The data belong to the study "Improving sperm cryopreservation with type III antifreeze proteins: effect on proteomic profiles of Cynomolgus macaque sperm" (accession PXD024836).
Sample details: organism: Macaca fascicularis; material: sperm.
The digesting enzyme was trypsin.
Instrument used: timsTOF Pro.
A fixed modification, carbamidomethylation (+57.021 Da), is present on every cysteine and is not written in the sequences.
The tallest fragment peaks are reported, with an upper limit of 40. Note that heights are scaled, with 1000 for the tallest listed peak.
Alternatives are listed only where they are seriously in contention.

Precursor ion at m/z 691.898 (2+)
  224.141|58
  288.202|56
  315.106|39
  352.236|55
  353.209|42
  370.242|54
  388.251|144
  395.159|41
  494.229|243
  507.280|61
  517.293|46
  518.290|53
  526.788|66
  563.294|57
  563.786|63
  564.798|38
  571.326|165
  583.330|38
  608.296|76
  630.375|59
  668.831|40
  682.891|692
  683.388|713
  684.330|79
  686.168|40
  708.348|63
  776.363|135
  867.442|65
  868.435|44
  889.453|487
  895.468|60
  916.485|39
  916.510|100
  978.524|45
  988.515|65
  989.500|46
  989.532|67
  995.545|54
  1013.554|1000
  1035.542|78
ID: QLKPGGTALEGIAK, probability 99%
Modifications: none
Molecular formula: C61H107N17O19
Bond coverage: 8 of 13
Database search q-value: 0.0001
Observed mass: 1381.781 Da
Termini: one end was not made by the enzyme
Order not fixed by the main ion series: Q1-L2, G5-A8, A13-K14
Assignments:
b2-H2O	224.141
b3-H2O	352.236
b3	370.242
y4	388.251
y11^2	507.280
y5	517.293
b11^2	526.788
y12^2	571.326
b12^2	583.330
y6	630.375
precursor-H2O^2	682.891
precursor-NH3^2	683.388
y10	916.510
b10-NH3	978.524
b10	995.545
y11	1013.554
b11-NH3	1035.542